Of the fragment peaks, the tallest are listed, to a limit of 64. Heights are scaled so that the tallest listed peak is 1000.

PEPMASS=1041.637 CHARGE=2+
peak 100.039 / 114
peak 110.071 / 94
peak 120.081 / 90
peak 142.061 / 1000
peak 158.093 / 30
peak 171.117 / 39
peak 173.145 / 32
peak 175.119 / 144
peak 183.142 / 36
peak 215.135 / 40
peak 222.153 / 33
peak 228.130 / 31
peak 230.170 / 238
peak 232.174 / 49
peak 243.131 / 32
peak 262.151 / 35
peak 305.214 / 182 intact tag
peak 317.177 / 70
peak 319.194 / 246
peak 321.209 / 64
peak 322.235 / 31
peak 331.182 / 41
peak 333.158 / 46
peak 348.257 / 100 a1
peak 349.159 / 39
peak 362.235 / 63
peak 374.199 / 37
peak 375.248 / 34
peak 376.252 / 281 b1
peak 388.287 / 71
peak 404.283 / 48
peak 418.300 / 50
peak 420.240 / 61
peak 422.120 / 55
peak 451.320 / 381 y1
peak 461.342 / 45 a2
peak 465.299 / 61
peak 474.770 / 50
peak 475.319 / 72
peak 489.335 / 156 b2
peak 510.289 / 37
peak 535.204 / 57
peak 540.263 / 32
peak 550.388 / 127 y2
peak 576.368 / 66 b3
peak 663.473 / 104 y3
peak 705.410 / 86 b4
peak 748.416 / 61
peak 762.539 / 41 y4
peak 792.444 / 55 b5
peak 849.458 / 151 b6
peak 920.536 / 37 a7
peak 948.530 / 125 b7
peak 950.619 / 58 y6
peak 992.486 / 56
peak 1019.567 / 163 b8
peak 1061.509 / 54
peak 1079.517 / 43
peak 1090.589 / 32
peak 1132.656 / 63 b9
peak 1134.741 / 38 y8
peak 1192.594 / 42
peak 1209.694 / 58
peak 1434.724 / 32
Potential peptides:
  (tmtpro)-AISESGVALTSVLVK(tmtpro): secure, 99%
PTMs: a TMTpro tag on the N-terminus and a TMTpro tag on K15
Elemental formula: C81[13C]14H166N18[15N]4O28
Explained intensity: 38%
Cleavages seen: 13 of 14
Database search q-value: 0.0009
Measured neutral mass: 2081.259 Da

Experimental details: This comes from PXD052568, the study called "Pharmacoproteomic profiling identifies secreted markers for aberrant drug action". The sample was prepared from Homo sapiens. Sample details: strain: HepaRG. Cleaved with trypsin.